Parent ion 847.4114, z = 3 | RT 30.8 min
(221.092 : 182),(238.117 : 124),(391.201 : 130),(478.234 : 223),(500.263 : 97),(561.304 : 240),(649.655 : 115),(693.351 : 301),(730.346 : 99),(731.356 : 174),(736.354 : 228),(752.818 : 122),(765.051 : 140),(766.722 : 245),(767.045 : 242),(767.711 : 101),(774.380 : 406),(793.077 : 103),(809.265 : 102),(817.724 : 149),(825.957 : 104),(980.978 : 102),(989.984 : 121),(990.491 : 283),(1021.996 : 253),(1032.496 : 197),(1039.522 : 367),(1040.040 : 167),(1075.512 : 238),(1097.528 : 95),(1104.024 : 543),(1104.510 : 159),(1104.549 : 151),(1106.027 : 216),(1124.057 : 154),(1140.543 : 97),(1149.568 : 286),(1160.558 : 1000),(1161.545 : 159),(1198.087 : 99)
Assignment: [+42.0106]-AEPSAPESKHKSSLNSSPWSGLMA
How sure: 0.90
Modifications: acetylation on the N-terminus
Molecular formula: C109H170N30O38S
Theoretical neutral mass: 2539.2013 Da
Error: +4.4 ppm
Explained intensity: 36%
Bond coverage: 6 of 23
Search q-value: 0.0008
Protein's organism: Mus musculus
Measured neutral mass: 2539.212 Da
Order not fixed by the main ion series: A1-E2, P3-A5, P6-W19, M23-A24
Peaks accounted for: 221.092 = y2+; 391.201 = y4+; 478.234 = y5+; 1021.996 = y19++; 1075.512 = b20++; 1104.024 = b21++; 1140.543 = y22-H2O++; 1149.568 = y22++; 1160.558 = b22++

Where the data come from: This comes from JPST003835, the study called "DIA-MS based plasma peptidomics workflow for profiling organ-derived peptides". Taxon: Mus musculus. The sample: material: kidney; extract: endogenous peptide extract. The peptides under study were measured in the absence of a protease digestion step. Instrument used: timsTOF HT.